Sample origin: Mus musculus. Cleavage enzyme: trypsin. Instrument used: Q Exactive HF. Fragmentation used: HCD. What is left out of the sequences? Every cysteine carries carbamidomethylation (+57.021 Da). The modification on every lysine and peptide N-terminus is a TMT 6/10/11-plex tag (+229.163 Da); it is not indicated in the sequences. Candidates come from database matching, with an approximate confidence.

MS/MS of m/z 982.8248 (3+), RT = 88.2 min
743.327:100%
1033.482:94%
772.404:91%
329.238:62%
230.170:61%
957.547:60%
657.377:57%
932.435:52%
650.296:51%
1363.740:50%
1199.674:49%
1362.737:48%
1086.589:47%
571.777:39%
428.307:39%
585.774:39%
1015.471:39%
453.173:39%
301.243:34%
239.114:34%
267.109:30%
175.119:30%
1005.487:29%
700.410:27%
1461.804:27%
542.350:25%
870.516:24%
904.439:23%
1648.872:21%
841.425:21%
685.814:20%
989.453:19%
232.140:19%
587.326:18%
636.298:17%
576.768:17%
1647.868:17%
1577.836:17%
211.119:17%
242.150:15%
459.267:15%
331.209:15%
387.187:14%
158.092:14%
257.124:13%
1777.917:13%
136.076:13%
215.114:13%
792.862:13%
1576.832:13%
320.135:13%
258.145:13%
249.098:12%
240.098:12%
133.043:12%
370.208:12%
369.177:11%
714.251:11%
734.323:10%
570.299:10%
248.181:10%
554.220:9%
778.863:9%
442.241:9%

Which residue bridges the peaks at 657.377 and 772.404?
The peaks are 115.027 apart, matching aspartate (D) with residue mass 115.027.

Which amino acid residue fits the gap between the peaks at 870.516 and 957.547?
The peaks are 87.031 apart, matching serine (S) with residue mass 87.032.

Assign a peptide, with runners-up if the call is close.
#1 VVNDDCTHEADVYIESGIIQQVGR: near certain

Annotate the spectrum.
b11(2+) = 743.33; b7 = 1033.48; b5 = 772.40; b1 = 329.24; intact tag = 230.17; y9 = 957.55; b4 = 657.38; b6 = 932.44; b9(2+) = 650.30; y12 M+1 = 1363.74; y11 = 1199.67; y12 = 1362.74; y10 = 1086.59; b2 = 428.31; b8(2+) = 585.77; b7-18 = 1015.47; int(HEAD) = 453.17; a1 = 301.24; int(TH) = 239.11; int(HE) = 267.11; y1 = 175.12; a7 = 1005.49; y6 = 700.41; y13 = 1461.80; b3 = 542.35; y8 = 870.52; a6 = 904.44; y15 M+1 = 1648.87; b10(2+) = 685.81; y2 = 232.14; y5 = 587.33; b8-18(2+) = 576.77; y15 = 1647.87; y14 M+1 = 1577.84; int(TH-28) = 211.12; int(IQ) = 242.15; y4 = 459.27; y3 = 331.21; int(IESG) = 387.19; y1-17 = 158.09; int(QQ) = 257.12; imm Y = 136.08; y2-17 = 215.11; b12(2+) = 792.86; y14 = 1576.83; int(SGI) = 258.15; int(HE-18) = 249.10; imm C(cam) = 133.04; int(IQQ) = 370.21; b11-18(2+) = 734.32; y5-17 = 570.30; y4-17 = 442.24

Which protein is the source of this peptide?
Dihydropyrimidinase-related protein 5 (Dpysl5, Q9EQF6), residues 17 to 40.

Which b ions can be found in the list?
b1, b2, b3, b4, b5, b6, b7, b8, b9, b10, b11 and b12.